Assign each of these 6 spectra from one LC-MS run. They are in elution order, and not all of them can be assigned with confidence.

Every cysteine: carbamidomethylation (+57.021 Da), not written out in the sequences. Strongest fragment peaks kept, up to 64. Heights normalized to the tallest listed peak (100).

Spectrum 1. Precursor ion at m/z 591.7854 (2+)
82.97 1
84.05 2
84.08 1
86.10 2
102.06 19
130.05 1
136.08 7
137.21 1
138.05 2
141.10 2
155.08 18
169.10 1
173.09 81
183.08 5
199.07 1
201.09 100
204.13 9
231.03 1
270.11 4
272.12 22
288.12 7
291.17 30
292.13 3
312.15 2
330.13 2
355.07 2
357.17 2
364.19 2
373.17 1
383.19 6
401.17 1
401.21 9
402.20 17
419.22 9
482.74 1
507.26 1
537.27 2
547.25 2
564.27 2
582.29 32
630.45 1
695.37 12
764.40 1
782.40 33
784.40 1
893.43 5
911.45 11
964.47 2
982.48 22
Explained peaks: y2 +GP at 173.09 | y10 at 982.48 | b2 +AE at 201.09 | y2-H2O at 155.08 | y10-H2O at 964.47 | b2-H2O at 183.08 | imm E-H2O at 84.05 | imm E at 102.06
Suggested sequence: AETQAEPPSVGP
Match confidence: uncertain

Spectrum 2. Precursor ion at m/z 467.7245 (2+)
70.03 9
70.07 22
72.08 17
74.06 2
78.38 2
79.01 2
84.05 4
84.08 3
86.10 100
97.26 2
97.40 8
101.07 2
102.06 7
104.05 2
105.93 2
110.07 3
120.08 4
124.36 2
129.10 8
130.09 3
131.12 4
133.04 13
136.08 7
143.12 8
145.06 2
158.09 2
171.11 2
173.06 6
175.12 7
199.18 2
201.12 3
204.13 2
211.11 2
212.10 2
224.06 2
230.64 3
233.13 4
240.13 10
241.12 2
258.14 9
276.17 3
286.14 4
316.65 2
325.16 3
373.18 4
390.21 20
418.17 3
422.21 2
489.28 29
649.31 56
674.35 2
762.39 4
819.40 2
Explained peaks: -
Suggested sequence: no reliable match

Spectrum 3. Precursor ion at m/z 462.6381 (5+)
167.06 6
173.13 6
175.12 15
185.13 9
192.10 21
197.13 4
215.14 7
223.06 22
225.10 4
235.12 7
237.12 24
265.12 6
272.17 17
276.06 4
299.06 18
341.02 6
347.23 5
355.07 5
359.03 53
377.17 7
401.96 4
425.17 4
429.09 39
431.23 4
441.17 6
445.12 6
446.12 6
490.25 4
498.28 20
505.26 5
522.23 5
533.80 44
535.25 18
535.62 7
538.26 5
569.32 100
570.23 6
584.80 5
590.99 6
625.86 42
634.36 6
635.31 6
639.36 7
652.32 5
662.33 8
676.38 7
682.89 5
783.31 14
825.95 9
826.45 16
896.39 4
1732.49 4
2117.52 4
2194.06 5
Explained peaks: y1 +R at 175.12 | y2 +P at 272.17 | y6 at 676.38 | y8²⁺ +YR at 498.28 | y9²⁺ +A at 533.80 | y10²⁺ +A at 569.32 | y11²⁺ +L at 625.86 | y15²⁺ at 825.95 | b2 +YT at 265.12 | a2 at 237.12 | LA internal at 185.13 | HS internal at 225.10 | PH internal at 235.12 | HSAE internal at 425.17 | PHSAE internal at 522.23 | PHSAEI internal at 635.31 | y15²⁺ 13C at 826.45
Suggested sequence: YTCPHSAEILAAYRPAVHPR
Match confidence: probable
Residues whose order the peaks leave open: Y1-T2, C3-H5, S6-I9, Y13-R14, P15-H18

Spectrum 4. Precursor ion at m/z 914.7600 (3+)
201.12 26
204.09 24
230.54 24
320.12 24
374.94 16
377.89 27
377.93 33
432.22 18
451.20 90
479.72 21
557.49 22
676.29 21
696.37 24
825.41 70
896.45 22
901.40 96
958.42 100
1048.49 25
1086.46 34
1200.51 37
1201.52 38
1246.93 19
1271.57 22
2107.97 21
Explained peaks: y4 at 432.22 | y6 +ED at 676.29 | y9 +PGA at 901.40 | y9²⁺ at 451.20 | y10 +G at 958.42 | y10²⁺ at 479.72 | y12 +GA at 1086.46 | y14 +GG at 1200.51 | y15 +A at 1271.57 | y24²⁺ at 1048.49 | a2 at 201.12 | FGD internal at 320.12
Suggested sequence: EVFGDVPAKAEAGAEAGGGAGPGAEDEAGR
Match confidence: probable
Residues whose order the peaks leave open: E1-V6, P7-E15, G19-A20, P22-A24, E25-D26, E27-R30

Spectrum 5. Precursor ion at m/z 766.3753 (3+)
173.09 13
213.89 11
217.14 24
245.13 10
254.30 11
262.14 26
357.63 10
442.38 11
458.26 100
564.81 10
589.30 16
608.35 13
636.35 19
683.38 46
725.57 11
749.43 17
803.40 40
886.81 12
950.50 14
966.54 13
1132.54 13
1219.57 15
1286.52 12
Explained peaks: y2 +DK at 262.14 | y4 +PV at 458.26 | y5 +M at 589.30 | y7 +DV at 803.40 | b2 +TA at 173.09 | b7 at 636.35 | b8 +I at 749.43 | b10 +SN at 950.50
Suggested sequence: TAVHAGVISNESGGDVDVMPVDK
Match confidence: probable
Residues whose order the peaks leave open: T1-A2, V3-V7, S9-N10, E11-V16, D17-V18, P20-V21, D22-K23

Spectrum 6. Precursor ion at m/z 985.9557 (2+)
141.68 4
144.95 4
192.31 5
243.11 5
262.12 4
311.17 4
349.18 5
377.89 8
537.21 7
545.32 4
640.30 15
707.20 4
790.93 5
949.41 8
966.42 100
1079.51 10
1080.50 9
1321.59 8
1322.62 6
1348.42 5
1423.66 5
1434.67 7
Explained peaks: y3 +SSR at 349.18 | y5 +YQ at 640.30 | y8 +PND at 966.42 | y9 +I at 1079.51 | y11 +NQ at 1321.59 | b2 +FN at 262.12 | b4 +QM[+15.9949] at 537.21 | y8-NH3 at 949.41 | NQ internal at 243.11
Suggested sequence: FNQM[+15.9949]LNQIPNDYQSSR
Match confidence: probable
Residues whose order the peaks leave open: F1-N2, Q3-M4, N6-Q7, P9-D11, Y12-Q13, S14-R16

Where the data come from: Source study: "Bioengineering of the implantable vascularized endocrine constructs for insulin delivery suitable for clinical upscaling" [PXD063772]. Taxonomy: Homo sapiens. The digest was prepared with trypsin. Analysis was carried out on Q Exactive.